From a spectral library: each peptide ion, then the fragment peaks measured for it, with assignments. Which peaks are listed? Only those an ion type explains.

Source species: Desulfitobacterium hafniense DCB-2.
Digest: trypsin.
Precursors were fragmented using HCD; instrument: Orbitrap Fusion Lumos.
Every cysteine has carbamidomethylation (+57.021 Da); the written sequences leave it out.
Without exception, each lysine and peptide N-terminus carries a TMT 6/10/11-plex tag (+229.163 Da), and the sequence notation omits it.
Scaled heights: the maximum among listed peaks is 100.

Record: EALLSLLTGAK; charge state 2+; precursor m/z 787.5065
230.172,72.6 = whole tag
359.216,38.6 = b1
376.279,35.1 = y1
430.253,100.0 = b2
504.340,37.1 = y3
543.339,50.5 = b3
605.388,50.0 = y4
656.424,44.8 = b4
718.473,46.0 = y5
725.444,42.9 = b5-H2O
743.457,72.0 = b5
838.532,40.2 = b6-H2O
918.590,71.4 = y7
1031.670,42.6 = y8
ID confidence: confident, 99%

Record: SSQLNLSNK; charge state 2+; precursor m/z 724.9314
200.140,2.6 = int. LN-CO
216.099,4.7 = int. SQ
228.136,3.0 = int. LN
230.171,100.0 = whole tag
242.152,1.6 = int. QL
289.209,8.7 = a1
317.204,12.8 = b1
329.183,2.4 = int. SQL
376.242,9.3 = a2
376.278,14.7 = y1
386.226,2.7 = b2-H2O
404.237,13.1 = b2
473.297,1.9 = y2-NH3
490.322,9.1 = y2
504.301,16.8 = a3
514.285,5.4 = b3-H2O
532.296,37.9 = b3
577.355,20.7 = y3
617.386,8.6 = a4
645.381,16.8 = b4
690.440,6.5 = y4
716.420,4.3 = precursor-NH3^2+
731.429,8.6 = a5
759.425,34.9 = b5
787.456,2.1 = y5-NH3
804.483,7.7 = y5
844.517,4.8 = a6
872.509,10.7 = b6
917.568,5.4 = y6
959.543,5.9 = b7
1073.588,3.5 = b8
1132.657,4.6 = y8
ID confidence: confident, 99%

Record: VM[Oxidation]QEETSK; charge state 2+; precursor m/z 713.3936
230.172,28.1 = whole tag
301.246,25.7 = a1
329.241,11.6 = b1
376.279,6.0 = y1
412.279,3.9 = b2-CH4SO
463.312,7.4 = y2
476.278,1.5 = b2
540.339,3.4 = b3-CH4SO
564.361,7.7 = y3
669.383,4.4 = b4-CH4SO
675.394,1.6 = y4-H2O
681.393,100.0 = precursor-CH4SO^2+
693.404,6.6 = y4
733.382,1.2 = b4
798.426,5.8 = b5-CH4SO
804.437,1.2 = y5-H2O
822.448,6.0 = y5
862.425,1.1 = b5
899.475,3.0 = b6-CH4SO
932.496,2.2 = y6-H2O
933.481,4.9 = y6-NH3
950.507,4.9 = y6
986.508,2.1 = b7-CH4SO
1033.545,20.1 = y7-CH4SO
1097.544,1.3 = y7
ID confidence: confident, 99%

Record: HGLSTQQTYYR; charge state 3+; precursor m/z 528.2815
110.072,22.7 = immonium H
136.077,13.4 = immonium Y
158.093,7.0 = y1-NH3
175.120,29.3 = y1
212.630,7.0 = b2^2+
230.172,100.0 = whole tag
312.689,3.8 = b4^2+
321.157,7.0 = y2-NH3
338.184,5.9 = y2
367.232,4.7 = b1
424.253,20.3 = b2
501.248,4.8 = y3
509.345,8.1 = a3
537.338,9.5 = b3
602.296,11.2 = y4
606.360,4.2 = b4-H2O
624.372,4.7 = b4
730.354,8.0 = y5
841.384,5.7 = y6-NH3
ID confidence: confident, 99%

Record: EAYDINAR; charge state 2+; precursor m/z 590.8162
112.088,1.7 = immonium R-NH3
136.077,6.5 = immonium Y
157.110,1.3 = y1-H2O
158.094,12.1 = y1-NH3
175.121,27.2 = y1
186.089,3.0 = int. NA
201.125,3.6 = int. DI-CO
207.115,2.7 = int. AY-CO
228.137,3.8 = int. IN
229.121,1.3 = int. DI
229.132,7.8 = y2-NH3
230.173,20.0 = whole tag
235.110,1.9 = int. AY
246.159,6.5 = y2
279.100,3.8 = int. YD
299.175,1.6 = int. INA
331.222,11.0 = a1
343.176,10.5 = y3-NH3
350.138,8.1 = int. AYD
359.217,18.9 = b1
360.203,4.6 = y3
402.260,4.8 = a2
414.203,1.1 = int. DINA
430.255,18.6 = b2
456.261,3.5 = y4-NH3
473.288,57.8 = y4
565.325,4.6 = a3
571.289,2.4 = y5-NH3
581.813,1.9 = precursor-H2O^2+
588.316,4.9 = y5
593.320,14.7 = b3
690.337,1.1 = b4-H2O
708.348,100.0 = b4
751.381,5.4 = y6
793.438,2.2 = a5
821.433,13.9 = b5
822.419,20.4 = y7
907.482,2.6 = a6
935.477,11.5 = b6
ID confidence: confident, 99%